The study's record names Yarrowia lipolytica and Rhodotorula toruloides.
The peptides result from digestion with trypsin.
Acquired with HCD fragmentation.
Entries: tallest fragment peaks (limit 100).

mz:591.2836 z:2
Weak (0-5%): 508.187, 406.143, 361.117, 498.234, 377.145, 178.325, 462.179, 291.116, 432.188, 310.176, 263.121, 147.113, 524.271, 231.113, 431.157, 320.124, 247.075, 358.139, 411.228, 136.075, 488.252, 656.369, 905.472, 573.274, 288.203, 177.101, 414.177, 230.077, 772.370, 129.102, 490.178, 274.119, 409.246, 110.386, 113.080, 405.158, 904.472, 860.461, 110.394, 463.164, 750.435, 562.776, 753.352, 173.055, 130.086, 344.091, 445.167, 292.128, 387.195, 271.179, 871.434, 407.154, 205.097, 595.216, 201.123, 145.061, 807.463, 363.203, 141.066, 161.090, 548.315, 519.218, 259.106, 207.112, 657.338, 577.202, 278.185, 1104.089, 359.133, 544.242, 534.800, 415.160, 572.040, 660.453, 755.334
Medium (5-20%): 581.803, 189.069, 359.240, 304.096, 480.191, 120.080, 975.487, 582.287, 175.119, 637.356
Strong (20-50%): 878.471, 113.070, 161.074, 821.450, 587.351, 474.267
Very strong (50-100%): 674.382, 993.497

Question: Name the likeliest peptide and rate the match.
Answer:
1. GMDGFSLDALR | confident

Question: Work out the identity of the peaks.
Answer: 120.080 = immonium F, 145.061 = DG-CO internal, 161.074 = a2, 173.055 = DG internal, 175.119 = y1, 177.101 = GF-CO internal, 189.069 = b2, 201.123 = SL internal, 205.097 = GF internal, 247.075 = MD internal, 271.179 = y2-NH3, 274.119 = GFS-H2O internal, 288.203 = y2, 292.128 = GFS internal, 304.096 = b3, 320.124 = DGF internal, 359.240 = y3, 361.117 = b4, 407.154 = DGFS internal, 411.228 = y7++, 474.267 = y4, 480.191 = a5, 488.252 = y9-H2O++, 490.178 = b5-H2O, 508.187 = b5, 562.776 = y10++, 577.202 = b6-H2O, 587.351 = y5, 595.216 = b6, 656.369 = y6-H2O, 674.382 = y6, 821.450 = y7, 860.461 = y8-H2O, 878.471 = y8, 975.487 = y9-H2O, 993.497 = y9